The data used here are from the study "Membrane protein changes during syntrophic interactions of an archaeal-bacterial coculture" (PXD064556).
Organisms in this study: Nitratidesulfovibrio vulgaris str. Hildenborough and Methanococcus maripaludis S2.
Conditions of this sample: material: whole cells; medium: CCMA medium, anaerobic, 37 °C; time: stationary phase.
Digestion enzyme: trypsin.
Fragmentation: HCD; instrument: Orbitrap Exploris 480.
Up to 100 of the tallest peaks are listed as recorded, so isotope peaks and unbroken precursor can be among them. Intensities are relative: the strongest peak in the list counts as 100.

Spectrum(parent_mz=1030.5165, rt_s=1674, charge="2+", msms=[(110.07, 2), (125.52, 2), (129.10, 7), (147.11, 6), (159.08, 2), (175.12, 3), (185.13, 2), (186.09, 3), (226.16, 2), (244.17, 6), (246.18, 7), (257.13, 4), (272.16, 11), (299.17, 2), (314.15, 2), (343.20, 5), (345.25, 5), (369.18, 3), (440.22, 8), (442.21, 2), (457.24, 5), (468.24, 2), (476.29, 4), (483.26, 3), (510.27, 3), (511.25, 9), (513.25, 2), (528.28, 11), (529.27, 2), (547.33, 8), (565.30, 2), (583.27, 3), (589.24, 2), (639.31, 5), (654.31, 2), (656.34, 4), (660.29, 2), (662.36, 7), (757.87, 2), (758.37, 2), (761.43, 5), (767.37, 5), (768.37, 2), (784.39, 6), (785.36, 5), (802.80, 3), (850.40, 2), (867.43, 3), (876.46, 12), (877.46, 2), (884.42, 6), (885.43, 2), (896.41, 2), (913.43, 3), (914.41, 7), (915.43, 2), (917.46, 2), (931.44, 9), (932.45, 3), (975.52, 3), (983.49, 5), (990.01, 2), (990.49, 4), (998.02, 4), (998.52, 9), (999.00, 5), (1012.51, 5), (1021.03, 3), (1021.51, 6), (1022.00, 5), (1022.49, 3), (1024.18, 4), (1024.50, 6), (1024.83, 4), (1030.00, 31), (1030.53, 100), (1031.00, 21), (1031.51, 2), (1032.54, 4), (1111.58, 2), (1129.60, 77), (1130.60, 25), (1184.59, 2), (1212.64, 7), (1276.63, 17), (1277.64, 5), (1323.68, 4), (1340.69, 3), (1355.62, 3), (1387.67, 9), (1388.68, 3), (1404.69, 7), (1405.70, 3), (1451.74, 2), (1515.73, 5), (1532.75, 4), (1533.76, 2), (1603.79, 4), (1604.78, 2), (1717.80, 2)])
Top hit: SALANAQQM[Oxidation]PGVDVDAMVVK (0.99)
Molecular formula: C86H146N24O30S2
Calculated monoisotopic mass: 2059.0078 Da
Mass error: +5.2 ppm
Intensity explained: 60%
Backbone bonds with an ion: 18 of 19
Stretches of unproven order: S1-A2
Assignments: y11 1129.60, y11 M+1 1130.60, y12 1276.63, y8 876.46, b6 528.28, b3 272.16, b6-NH3 511.25, b9 931.44, p-CH4SO 2+ 998.52, y13-NH3 1387.67, y5 547.33, b5-NH3 440.22, y2 246.18, y1-H2O 129.10, y13 1404.69, b9-NH3 914.41, y6 662.36, y12-CH4SO 1212.64, p-H2O 2+ 1021.51, y1 147.11, b8 784.39, a3 244.17, y7 761.43, b8-NH3 767.37, b7-NH3 639.31, y12 M+1 1277.64, b4 343.20, y14-NH3 1515.73, p-NH3 2+ 1022.00, b5 457.24, y3 345.25, y10 1032.54, y14 1532.75, int QQ 257.13, b7 656.34, y15 1603.79, y4 476.29, int PGVDVD 583.27, b6-H2O 510.27, y13 M+1 1405.70, y9 975.52, b9-H2O 913.43, int AN 186.09, int PGVD 369.18, b9-CH4SO 867.43, p-NH3 2+ M+1 1022.49, y13-CH4SO 1340.69, y13-NH3 M+1 1388.68, y8 M+1 877.46, int LAN 299.17, int PGVDV 468.24, b2 159.08, y14-H2O 2+ 757.87, int NAQ 314.15, y14 M+1 1533.76, y15 M+1 1604.78, y11 2+ 565.30, y14-H2O 2+ M+1 758.37, y11-H2O 1111.58, int AL 185.13, b8-NH3 M+1 768.37